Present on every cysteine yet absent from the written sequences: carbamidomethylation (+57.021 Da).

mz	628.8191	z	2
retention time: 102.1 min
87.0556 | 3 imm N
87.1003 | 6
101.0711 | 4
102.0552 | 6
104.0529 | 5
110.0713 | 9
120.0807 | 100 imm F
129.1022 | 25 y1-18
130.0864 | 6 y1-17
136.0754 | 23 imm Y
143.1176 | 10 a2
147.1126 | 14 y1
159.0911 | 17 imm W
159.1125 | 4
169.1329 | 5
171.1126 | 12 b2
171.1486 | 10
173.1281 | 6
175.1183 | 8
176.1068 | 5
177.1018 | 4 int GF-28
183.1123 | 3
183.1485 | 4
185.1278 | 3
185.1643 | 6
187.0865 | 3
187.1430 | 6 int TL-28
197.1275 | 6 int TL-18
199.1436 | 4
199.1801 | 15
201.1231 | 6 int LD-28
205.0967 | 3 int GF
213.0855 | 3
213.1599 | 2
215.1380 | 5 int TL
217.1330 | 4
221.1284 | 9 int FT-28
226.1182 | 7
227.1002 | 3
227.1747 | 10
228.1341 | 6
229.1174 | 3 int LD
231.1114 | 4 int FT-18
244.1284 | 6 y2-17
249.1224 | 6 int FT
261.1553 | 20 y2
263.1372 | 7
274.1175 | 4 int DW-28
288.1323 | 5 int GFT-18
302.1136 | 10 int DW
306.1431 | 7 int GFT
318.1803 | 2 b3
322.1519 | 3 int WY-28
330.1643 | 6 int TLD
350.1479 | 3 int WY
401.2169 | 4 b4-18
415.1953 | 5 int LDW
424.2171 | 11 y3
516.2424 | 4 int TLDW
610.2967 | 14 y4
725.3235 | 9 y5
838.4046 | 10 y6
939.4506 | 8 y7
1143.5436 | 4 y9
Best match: LGFTLDWYNK - 99%
Modifications: none
Molecular formula: C61H85N13O16
Share of listed intensity explained: 73%
Cleavages seen: 9 of 9
Measured neutral mass: 1255.624 Da

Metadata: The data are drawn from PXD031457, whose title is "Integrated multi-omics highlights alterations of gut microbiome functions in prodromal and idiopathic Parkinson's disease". Multi-omics study (metagenomics, metatranscriptomics, metabolomics and metaproteomics) of fecal microbiomes from people with Parkinson's disease, people with idiopathic REM sleep behaviour disorder (a prodrome of Parkinson's disease) and healthy controls. These runs are label-free metaproteomics of stool samples, aimed at functional differences of the gut microbiome between the groups. Recorded for this sample: organism: human gut metagenome; material: feces. Enzymatic digestion was performed using trypsin. Mass spectrometer: Q Exactive HF.